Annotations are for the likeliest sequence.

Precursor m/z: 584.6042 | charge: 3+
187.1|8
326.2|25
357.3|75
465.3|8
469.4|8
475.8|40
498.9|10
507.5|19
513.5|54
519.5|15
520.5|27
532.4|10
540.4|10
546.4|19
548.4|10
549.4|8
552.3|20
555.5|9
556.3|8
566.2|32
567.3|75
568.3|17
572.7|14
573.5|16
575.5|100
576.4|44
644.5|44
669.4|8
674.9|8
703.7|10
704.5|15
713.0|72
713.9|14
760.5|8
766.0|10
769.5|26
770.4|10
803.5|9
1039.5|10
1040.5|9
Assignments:
713.0 → y12^2+
513.5 → y13^3+
644.5 → y11^2+
475.8 → y12^3+
769.5 → y13^2+
552.3 → b5
546.4 → y14^3+
766.0 → b13-H2O^2+
532.4 → y5
803.5 → b14^2+
760.5 → y13-H2O^2+
465.3 → b4
674.9 → b11^2+
669.4 → y6
Proposed peptide: DVIHSC[+57.0215]PNC[+57.0215]HQTVGK [99%]
Modifications: carbamidomethylation on C6 and carbamidomethylation on C9; Monoisotopic mass: 1750.7879 Da; Bonds covered: 9 of 14; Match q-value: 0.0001

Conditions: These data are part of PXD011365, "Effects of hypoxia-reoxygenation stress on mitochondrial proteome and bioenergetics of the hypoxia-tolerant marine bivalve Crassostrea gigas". Taxonomy: Magallana gigas. Conditions of this sample: material: gill mitochondria; extract: phosphoprotein-enriched mitochondrial proteins. enzyme=trypsin. Fragments were measured at unit resolution, so match them within 0.5 m/z.